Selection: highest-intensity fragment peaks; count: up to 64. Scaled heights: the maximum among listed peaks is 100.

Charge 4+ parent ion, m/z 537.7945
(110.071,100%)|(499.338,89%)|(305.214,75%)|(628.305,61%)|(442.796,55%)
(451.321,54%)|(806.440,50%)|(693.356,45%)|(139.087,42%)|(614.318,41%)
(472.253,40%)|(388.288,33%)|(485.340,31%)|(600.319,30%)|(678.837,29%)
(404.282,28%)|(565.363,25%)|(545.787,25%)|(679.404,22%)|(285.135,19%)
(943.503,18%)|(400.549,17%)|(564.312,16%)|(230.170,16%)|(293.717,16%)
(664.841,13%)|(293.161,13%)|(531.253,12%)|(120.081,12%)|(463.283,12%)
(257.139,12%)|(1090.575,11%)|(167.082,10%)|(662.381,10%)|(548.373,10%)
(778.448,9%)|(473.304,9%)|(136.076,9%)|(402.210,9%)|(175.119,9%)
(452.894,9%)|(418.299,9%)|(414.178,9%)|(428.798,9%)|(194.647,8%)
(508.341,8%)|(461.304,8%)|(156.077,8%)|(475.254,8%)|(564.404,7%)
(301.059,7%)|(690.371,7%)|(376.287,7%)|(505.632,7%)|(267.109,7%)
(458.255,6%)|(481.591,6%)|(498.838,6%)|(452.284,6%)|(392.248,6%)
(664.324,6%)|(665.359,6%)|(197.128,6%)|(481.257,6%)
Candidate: [TMTpro]-VC[Carbamidomethyl]EIHFHEINNK[TMTpro] - firm
PTMs: a TMTpro tag on the N-terminus, carbamidomethylation on C2 and a TMTpro tag on K12; Intensity explained: 52%; Cleavages seen: 11 of 11
Peak identities:
110.071 → Imm-H
305.214 → cleaved tag
451.321 → y1
806.440 → b4
693.356 → b3
614.318 → b7^2
472.253 → b5^2
678.837 → b8^2
404.282 → b1
565.363 → y2
545.787 → b6^2
679.404 → y3
285.135 → HF internal
943.503 → b5
564.312 → b2
120.081 → Imm-F
257.139 → HF-CO internal
1090.575 → b6
662.381 → y3-NH3
778.448 → a4
452.894 → b8^3
414.178 → FHE internal
376.287 → a1
267.109 → HE internal
665.359 → a3

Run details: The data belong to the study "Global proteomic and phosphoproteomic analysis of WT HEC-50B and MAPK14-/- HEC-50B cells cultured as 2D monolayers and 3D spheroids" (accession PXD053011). Species sampled: Homo sapiens. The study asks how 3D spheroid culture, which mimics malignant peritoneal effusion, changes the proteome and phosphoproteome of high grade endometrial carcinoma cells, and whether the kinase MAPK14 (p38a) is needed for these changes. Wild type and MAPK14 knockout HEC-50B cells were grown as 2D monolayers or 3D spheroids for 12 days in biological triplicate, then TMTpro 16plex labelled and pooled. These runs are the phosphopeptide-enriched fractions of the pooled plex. Conditions of this sample: strain: HEC-50B; material: cells; time: 12 days culture; extract: phosphopeptides (Fe-NTA enrichment); mixed conditions: wild type and MAPK14 knockout, 2D monolayer and 3D spheroid; fraction: 2. Proteolytic enzyme: trypsin. The spectra come from Orbitrap Exploris 480, and fragmentation was by HCD.